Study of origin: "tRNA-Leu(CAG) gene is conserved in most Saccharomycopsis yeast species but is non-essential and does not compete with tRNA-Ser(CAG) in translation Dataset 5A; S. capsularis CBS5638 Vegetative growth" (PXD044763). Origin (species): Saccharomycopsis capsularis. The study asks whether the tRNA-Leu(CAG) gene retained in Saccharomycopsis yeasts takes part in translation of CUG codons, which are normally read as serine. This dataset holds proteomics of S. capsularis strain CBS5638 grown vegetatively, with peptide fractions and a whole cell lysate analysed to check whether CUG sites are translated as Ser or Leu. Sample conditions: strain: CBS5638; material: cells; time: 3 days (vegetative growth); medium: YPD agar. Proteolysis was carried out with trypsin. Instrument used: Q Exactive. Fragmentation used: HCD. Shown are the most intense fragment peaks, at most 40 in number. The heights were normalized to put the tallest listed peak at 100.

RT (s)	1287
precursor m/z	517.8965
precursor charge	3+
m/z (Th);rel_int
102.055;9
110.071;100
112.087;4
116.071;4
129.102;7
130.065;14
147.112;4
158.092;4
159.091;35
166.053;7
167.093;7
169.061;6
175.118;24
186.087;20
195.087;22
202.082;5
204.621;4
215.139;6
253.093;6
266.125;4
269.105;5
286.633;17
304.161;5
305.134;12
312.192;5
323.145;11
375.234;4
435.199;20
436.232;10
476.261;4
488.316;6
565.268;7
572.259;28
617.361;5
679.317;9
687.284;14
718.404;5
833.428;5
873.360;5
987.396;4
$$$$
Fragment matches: 102.055 immonium E, 110.071 immonium H, 112.087 immonium R-NH3, 158.092 y1-NH3, 159.091 immonium W, 167.093 a2, 175.118 y1, 186.087 internal GQ, 195.087 b2, 253.093 internal DH, 269.105 internal HM, 286.633 y4 2+, 304.161 y2, 305.134 b3-H2O, 323.145 b3, 435.199 y3, 436.232 b4, 565.268 b5, 572.259 y4, 679.317 b6, 687.284 y5, 873.360 y6, 987.396 y7
Possible identities:
1. HGQIENWDHMER (99%)
PTMs: none; Elemental formula: C65H94N22O21S; Theoretical neutral mass: 1550.6685 Da; Explained intensity: 80%; Cleavages seen: 10 of 11; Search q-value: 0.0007; Source protein: Actin-related protein 3 (DASC09_028270, A0AAV5QL51); Measured neutral mass: 1550.668 Da; Order taken from the database: H1-G2